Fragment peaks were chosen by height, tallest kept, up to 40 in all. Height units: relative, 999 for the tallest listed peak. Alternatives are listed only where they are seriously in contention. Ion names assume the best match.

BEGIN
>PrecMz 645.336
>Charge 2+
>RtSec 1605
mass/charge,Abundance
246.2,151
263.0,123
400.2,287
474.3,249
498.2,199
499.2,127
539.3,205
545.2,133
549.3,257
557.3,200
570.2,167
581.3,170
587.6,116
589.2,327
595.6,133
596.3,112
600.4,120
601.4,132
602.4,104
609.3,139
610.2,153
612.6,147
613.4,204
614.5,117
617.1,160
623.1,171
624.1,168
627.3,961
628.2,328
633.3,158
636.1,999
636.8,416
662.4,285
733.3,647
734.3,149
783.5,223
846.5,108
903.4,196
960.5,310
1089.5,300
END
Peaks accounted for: 549.3 = y5 | 662.4 = y6 +L | 733.3 = y7 +A | 846.5 = y8 +I | 903.4 = y9 +G | 960.5 = y10 +G | 1089.5 = y11 +E | 545.2 = y11²⁺ | 557.3 = b6 | 539.3 = b6-H2O | 636.1 = p-H2O²⁺ | 734.3 = y7+i
Proposed sequence: VTEGGIALDETGK, probability 99%
Calculated monoisotopic mass: 1288.6511 Da | Share of listed intensity explained: 39% | Bonds covered: 7 of 12 | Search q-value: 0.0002 | Neutral mass: 1288.657 Da

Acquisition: Recorded for this sample: run type: standard; material: synthetic tryptic peptide pool. Acquisition details: instrument Orbitrap Fusion ETD, fragmentation CID. The fragment scans are low resolution (about ±0.5 m/z). Material: synthetic peptides.